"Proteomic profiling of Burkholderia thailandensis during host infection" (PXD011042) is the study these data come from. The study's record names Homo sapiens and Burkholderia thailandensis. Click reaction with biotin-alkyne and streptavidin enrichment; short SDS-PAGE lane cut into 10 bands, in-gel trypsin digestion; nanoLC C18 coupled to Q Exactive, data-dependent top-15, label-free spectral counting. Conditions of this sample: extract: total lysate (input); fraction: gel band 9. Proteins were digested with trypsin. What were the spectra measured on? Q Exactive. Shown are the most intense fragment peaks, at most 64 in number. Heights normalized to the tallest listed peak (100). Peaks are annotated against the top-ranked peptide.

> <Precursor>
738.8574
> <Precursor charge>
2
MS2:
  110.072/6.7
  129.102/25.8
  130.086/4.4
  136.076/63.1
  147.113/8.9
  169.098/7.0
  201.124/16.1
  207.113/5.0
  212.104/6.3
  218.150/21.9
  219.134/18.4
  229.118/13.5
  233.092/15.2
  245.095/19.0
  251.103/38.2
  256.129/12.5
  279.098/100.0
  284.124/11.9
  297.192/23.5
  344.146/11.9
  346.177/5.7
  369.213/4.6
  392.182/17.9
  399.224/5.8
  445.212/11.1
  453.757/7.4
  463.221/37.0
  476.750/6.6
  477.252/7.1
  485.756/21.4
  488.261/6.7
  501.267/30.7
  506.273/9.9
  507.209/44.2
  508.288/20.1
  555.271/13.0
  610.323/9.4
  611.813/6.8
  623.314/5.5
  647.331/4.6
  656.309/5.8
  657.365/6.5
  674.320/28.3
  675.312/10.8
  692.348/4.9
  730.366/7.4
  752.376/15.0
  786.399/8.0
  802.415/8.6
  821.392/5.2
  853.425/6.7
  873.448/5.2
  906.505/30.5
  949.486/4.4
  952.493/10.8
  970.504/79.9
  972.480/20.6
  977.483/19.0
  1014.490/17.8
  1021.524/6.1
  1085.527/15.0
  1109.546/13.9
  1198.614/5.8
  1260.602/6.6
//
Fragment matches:
Imm-Y	136.076
PA internal	169.098
y2-18	201.124
PN internal	212.104
y2	219.134
DL internal	229.118
PM[Oxidation] internal	245.095
a2	251.103
b2	279.098
DPA internal	284.124
PAK internal	297.192
DLD internal	344.146
b3	392.182
y4-64	399.224
y4-18	445.212
y9-64(2+)	453.757
y4	463.221
y9-18(2+)	476.750
y9-18(2+) isotope	477.252
y9(2+)	485.756
b4	507.209
PAKPN internal	508.288
y6-64	610.323
y6-18	656.309
y6	674.320
y7	802.415
y8	873.448
y9-64	906.505
y9-18	952.493
y9	970.504
b9	1014.490
y10	1085.527
y11	1198.614
Putative peptide: YDLDPAKPNPM[Oxidation]TV (very strong)
Molecular formula: C65H101N15O22S; Calculated monoisotopic mass: 1475.6966 Da; Mass error: +2.4 ppm; Intensity explained: 69%; Backbone bonds with an ion: 8 of 12; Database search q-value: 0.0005; Source protein: Pyruvate dehydrogenase E1 component (C7S16_1347, A0AAW9D3Y3); Residues: 886-898; Species: Burkholderia thailandensis; Stretches of unproven order: Y1-D2, P8-N9, P10-M11, T12-V13